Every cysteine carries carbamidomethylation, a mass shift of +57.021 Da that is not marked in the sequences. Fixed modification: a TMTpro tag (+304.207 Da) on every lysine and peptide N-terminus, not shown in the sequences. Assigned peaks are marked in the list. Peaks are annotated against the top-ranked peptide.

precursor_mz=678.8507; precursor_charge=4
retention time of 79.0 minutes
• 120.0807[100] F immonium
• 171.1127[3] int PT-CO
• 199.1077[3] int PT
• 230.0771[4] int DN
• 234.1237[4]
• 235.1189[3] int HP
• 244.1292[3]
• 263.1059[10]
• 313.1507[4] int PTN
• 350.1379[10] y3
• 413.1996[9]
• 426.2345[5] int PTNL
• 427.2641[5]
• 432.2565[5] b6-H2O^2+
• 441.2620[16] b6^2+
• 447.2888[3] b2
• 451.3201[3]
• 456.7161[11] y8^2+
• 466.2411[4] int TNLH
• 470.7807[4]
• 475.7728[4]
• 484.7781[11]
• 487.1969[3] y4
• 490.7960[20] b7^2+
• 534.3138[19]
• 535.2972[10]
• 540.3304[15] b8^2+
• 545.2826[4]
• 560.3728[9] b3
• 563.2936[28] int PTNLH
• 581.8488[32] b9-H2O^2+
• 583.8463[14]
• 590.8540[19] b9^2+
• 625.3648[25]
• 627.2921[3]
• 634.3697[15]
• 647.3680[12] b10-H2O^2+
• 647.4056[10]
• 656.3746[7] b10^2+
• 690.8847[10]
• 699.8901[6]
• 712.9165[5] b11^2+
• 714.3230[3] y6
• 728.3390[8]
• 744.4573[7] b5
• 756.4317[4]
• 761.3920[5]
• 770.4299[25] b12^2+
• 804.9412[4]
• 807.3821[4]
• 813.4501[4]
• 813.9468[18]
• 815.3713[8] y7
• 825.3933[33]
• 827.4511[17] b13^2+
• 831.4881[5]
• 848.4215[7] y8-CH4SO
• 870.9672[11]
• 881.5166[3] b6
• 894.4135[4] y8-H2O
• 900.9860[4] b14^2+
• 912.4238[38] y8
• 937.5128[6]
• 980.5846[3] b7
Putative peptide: AALPSHVVTMLDNFPTNLHPM(+15.99)S
Confidence: 95%
Mods: oxidation on M21 | Molecular formula: C114[13C]7H191N29[15N]2O35S2 | Error: +0.0 ppm | Bond coverage: 16 of 21 | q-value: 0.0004 | Taxon: Mus musculus | Precursor neutral mass: 2711.374 Da | Order not fixed by the main ion series: A1-A2, P4-S5, N17-L18, P20-S22

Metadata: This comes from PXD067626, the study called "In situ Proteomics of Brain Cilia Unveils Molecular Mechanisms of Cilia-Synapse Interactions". The sample comes from Mus musculus. Sample conditions: extract: streptavidin-enriched biotinylated proteins; fraction: fraction 9. Protease: trypsin. Dissociation method: HCD.